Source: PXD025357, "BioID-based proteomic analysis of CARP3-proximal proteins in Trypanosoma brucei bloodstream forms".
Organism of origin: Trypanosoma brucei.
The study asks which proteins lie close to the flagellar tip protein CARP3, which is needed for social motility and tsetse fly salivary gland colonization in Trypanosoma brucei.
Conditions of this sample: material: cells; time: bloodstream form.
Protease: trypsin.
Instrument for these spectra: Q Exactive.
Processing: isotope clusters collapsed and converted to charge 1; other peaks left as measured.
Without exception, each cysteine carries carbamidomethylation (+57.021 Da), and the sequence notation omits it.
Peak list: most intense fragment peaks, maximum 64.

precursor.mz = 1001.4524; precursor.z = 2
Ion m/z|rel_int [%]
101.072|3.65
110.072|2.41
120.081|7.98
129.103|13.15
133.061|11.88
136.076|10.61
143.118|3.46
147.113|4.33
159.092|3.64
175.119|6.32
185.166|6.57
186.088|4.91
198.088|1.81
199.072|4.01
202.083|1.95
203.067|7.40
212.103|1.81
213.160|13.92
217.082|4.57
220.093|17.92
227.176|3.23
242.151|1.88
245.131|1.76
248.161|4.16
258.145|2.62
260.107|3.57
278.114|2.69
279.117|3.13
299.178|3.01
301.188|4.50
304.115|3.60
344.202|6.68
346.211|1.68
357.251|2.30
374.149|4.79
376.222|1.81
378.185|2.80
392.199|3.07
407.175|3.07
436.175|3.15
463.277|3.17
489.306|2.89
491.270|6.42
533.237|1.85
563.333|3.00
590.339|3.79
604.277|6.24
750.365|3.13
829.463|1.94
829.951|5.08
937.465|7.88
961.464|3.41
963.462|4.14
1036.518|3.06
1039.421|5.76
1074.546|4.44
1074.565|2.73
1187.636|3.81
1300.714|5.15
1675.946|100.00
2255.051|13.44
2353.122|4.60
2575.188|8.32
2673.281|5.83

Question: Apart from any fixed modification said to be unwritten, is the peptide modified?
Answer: No reportable modification.

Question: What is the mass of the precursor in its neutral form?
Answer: Taking the proton mass 1.00728 off the m/z and then multiplying by 2 gives 2000.890 Da.

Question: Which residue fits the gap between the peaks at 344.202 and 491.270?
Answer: With a residue mass of 147.068, phenylalanine (F) matches the gap of 147.068.

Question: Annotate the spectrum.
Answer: 133.061 y1 +N, 220.093 y2 +S, 213.160 b2 +VL, 344.202 b3 +M, 491.270 b4 +F, 590.339 b5 +V, 750.365 b6 +C, 202.083 y2-18, 203.067 y2-17, 185.166 a2, 463.277 a4, 304.115 int. SES, 374.149 int. CVN, 378.185 int. MFV, 392.199 int. LMF, 407.175 int. FVC, 533.237 int. PASYN, 604.277 int. PASYNA, 120.081 imm(F), 136.076 imm(Y)

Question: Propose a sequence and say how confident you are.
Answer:
#1 VLMFVCVNPASYNASESN (confidence 0.99)

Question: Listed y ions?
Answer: y1 and y2.

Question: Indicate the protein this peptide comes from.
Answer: Kinesin-like protein (Tb10.61.1750, Q388B7), residues 782 to 799.

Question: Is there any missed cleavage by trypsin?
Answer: It has none.